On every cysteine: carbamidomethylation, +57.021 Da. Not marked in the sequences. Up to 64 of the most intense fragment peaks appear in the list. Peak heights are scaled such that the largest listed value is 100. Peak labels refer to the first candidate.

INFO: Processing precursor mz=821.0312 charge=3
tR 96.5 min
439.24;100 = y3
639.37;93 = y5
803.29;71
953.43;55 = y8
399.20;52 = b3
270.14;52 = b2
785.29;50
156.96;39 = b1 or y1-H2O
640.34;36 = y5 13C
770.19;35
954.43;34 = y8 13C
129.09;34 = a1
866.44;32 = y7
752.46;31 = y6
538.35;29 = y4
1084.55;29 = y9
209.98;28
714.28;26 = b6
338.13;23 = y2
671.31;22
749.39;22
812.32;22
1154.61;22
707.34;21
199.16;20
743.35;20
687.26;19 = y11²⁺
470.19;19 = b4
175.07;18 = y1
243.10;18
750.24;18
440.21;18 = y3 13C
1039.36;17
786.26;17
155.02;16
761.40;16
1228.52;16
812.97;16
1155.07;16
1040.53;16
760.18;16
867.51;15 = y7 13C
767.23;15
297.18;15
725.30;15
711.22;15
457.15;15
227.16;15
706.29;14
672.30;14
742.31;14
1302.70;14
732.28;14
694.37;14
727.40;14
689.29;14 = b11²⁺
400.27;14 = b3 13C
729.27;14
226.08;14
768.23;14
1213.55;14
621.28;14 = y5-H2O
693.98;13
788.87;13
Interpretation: [Carbamyl]-LIEAEDNM[Oxidation]NCQMSNITVTYR
Match probability: 0.75
Competing matches: [Carbamyl]-LIEAEDNMNCQM[Oxidation]SNITVTYR (0.15)
Positional isomers that this scan does not fully resolve.
Source protein: Small nuclear ribonucleoprotein Sm D3 (SNRPD3, P62318) | Residues: 32-51 | Species: Homo sapiens | Precursor neutral mass: 2460.072 Da

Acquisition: The sample was prepared from Homo sapiens. For digestion, trypsin was used. Which instrument and fragmentation? Orbitrap Fusion Lumos and HCD. Low-resolution MS/MS; allow 0.5 m/z on fragment masses.